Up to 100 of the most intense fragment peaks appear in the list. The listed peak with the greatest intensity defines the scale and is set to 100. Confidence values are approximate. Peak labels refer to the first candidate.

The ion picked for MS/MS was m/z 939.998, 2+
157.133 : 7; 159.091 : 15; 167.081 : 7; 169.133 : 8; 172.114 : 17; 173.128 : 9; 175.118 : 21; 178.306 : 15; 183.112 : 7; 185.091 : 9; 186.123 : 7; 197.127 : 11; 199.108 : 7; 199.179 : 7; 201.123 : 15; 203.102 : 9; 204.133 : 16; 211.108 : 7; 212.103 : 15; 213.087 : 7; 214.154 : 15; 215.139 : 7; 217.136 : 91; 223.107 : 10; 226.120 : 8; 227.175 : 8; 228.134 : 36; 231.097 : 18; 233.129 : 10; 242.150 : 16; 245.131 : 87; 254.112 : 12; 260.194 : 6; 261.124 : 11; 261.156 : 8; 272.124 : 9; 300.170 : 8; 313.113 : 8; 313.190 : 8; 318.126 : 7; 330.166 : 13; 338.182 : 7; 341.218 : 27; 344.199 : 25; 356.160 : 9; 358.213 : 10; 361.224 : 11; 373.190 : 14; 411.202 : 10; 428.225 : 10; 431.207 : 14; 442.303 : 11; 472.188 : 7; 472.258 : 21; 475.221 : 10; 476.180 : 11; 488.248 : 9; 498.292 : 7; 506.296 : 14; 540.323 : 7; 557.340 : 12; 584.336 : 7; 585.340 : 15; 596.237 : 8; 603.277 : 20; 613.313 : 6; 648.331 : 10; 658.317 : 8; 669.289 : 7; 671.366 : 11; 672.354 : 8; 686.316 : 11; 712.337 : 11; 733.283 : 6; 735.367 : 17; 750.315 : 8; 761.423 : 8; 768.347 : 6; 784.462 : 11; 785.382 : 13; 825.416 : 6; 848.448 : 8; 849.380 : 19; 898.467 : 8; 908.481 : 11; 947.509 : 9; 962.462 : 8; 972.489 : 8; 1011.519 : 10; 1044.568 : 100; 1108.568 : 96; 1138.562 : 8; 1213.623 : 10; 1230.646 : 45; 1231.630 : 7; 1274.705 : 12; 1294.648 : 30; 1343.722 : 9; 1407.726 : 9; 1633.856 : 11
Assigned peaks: no ion series assigned
Putative peptide: none found
Precursor neutral mass: 1877.981 Da

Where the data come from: Peptides were generated by digestion with trypsin. Run on Orbitrap Fusion Lumos.